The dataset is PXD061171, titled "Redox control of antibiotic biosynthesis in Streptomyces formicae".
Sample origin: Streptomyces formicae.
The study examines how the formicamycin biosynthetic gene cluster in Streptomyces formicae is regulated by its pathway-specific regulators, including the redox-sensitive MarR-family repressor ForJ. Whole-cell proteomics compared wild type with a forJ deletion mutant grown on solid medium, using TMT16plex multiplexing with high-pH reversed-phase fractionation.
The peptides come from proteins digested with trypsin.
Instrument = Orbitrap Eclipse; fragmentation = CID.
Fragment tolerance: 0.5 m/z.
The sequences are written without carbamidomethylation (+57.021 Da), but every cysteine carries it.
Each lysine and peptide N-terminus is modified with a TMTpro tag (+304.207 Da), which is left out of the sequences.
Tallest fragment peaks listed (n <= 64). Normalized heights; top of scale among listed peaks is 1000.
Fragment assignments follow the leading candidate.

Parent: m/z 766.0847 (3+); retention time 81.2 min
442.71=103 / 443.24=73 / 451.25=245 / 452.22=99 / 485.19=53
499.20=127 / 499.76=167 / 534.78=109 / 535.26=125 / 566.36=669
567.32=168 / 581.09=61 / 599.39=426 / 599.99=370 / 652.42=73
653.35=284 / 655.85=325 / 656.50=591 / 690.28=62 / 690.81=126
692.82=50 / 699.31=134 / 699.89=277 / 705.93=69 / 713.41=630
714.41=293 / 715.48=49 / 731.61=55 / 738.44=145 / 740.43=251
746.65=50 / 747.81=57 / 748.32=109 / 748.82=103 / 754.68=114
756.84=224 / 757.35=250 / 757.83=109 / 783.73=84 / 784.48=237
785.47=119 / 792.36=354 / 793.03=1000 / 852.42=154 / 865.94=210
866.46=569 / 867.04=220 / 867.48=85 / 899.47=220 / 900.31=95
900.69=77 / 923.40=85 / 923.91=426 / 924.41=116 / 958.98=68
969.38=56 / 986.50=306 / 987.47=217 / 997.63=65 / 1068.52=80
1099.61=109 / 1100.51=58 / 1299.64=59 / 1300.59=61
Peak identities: 451.25 = y(1) | 566.36 = y(2) | 784.48 = y(4) | 899.47 = y(5) | 986.50 = y(6) | 1099.61 = y(7) | 1299.64 = y(9) | 442.71 = b(6)^2 | 997.63 = b(7) | 499.76 = b(7)^2 | 1068.52 = b(8) | 535.26 = b(8)^2 | 599.39 = b(9)^2 | 655.85 = b(10)^2 | 699.31 = b(11)^2 | 757.35 = b(12)^2 | 865.94 = b(14)^2 | 923.91 = b(15)^2 | 969.38 = y(6)-NH3 | 958.98 = y(15)-H2O^2 | 690.28 = b(11)-H2O^2 | 747.81 = b(12)-H2O^2 | 713.41 = y(3) or b(4) | 792.36 = y(12)^2 or b(13)^2 | 452.22 = y(1) isotope | 567.32 = y(2) isotope | 785.47 = y(4) isotope | 900.31 = y(5) isotope | 987.47 = y(6) isotope | 1100.51 = y(7) isotope
Match: GHTLNGIAELSDAFDK - very strong
Chemical formula: C89[13C]14H164N22[15N]4O32; Calculated mass: 2295.2356 Da; Precursor mass error: -1.5 ppm; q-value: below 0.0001; Protein: Putative MerR-family transcriptional regulator (KY5_3373, A0A291Q9K7); Residues: 54-69; Order taken from the database: G1-G6, A13-F14